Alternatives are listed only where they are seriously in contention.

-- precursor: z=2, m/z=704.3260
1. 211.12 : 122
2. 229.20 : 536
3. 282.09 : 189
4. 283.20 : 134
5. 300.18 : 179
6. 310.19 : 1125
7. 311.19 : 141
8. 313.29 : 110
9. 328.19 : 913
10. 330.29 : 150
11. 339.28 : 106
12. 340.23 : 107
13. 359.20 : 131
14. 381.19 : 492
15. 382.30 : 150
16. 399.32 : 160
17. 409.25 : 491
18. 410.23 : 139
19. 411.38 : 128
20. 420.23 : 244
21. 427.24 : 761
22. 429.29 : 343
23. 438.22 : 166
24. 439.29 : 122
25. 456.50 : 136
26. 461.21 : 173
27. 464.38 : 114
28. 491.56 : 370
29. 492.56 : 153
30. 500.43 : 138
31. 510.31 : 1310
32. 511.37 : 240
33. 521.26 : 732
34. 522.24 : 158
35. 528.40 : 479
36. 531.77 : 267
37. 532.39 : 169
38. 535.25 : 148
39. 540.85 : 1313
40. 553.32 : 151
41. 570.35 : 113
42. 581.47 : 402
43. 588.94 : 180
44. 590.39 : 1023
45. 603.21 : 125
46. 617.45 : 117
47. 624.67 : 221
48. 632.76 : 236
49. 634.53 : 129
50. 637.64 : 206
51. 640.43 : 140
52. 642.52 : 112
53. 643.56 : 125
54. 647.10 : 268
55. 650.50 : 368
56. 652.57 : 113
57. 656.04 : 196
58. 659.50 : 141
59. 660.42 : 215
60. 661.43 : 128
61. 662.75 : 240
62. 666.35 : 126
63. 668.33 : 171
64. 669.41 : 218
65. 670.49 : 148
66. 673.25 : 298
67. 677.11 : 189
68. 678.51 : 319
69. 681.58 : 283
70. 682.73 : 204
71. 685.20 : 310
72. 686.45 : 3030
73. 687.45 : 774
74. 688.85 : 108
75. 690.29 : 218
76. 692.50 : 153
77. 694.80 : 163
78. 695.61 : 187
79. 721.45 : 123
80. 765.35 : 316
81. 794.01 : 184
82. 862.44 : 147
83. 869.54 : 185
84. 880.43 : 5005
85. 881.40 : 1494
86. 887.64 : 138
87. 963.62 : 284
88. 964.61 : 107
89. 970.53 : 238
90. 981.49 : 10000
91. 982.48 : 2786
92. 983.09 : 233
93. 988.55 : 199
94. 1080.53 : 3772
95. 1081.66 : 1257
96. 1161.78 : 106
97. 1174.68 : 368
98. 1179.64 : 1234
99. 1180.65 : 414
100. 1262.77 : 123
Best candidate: EVVVTN(+0.98)DETGESK
Est. probability: 98%
Modified residues: deamidation on N6
Elemental formula: C57H94N14O27
Precursor mass error: -2.7 ppm
Bonds covered: 9 of 12
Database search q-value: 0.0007
Protein match: DNA-directed RNA polymerase subunit beta' (rpoC, A0A1M5ZRN0)
Residues: 997-1009
Taxon: Butyrivibrio fibrisolvens
Observed mass: 1406.637 Da
Order taken from the database: E1-V2, G10-E11, S12-K13
Ion assignments:
229.20  b2
310.19  b3-H2O
328.19  b3
409.25  b4-H2O
410.23  b4-H2O iso1
420.23  y4
427.24  b4
510.31  b5-H2O
521.26  y5
522.24  y5 iso1
528.40  b5
540.85  y10²⁺
590.39  y11²⁺
650.50  y6
765.35  y7
880.43  y8
881.40  y8 iso1
970.53  b9-H2O
981.49  y9
982.48  y9 iso1
1080.53  y10
1081.66  y10 iso1
1174.68  b11
1179.64  y11
1180.65  y11 iso1

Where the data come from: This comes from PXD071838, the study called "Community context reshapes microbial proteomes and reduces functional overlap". The digest was prepared with trypsin. Fragmentation technique: CID. Fragment tolerance: 0.5 m/z.